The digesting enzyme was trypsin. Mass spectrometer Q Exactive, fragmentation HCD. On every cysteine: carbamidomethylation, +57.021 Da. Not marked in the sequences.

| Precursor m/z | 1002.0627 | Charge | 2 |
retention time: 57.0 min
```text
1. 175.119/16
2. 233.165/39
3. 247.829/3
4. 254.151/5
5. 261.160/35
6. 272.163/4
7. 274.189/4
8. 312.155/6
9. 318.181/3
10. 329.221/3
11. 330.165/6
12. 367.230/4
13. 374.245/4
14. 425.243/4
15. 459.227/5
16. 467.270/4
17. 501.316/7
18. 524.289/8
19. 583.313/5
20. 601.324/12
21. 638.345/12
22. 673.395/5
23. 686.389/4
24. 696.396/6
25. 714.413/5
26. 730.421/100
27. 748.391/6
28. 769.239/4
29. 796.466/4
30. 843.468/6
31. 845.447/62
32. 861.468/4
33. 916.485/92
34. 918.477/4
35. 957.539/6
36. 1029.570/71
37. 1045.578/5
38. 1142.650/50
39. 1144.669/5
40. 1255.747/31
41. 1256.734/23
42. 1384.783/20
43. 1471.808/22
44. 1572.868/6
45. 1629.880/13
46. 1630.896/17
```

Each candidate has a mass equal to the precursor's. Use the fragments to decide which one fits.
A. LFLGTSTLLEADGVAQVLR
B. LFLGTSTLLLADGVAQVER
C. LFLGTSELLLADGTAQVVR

C, which is LFLGTSELLLADGTAQVVR. Ion types: b and y; matched: 7 for A, 7 for B and 19 for C.

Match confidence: secure, 99%
Ion assignments: 175.119 is y1; 233.165 is a2; 254.151 is internal-LGT-H2O; 261.160 is b2; 272.163 is internal-LGT; 274.189 is y2; 312.155 is internal-SEL-H2O; 318.181 is internal-FLG; 330.165 is internal-SEL; 374.245 is b3; 501.316 is y4; 601.324 is b6-H2O; 673.395 is y6; 730.421 is y7; 748.391 is b7; 843.468 is b8-H2O; 845.447 is y8; 861.468 is b8; 916.485 is y9; 1029.570 is y10; 1142.650 is y11; 1255.747 is y12; 1384.783 is y13; 1471.808 is y14; 1572.868 is y15; 1629.880 is y16; 1630.896 is b16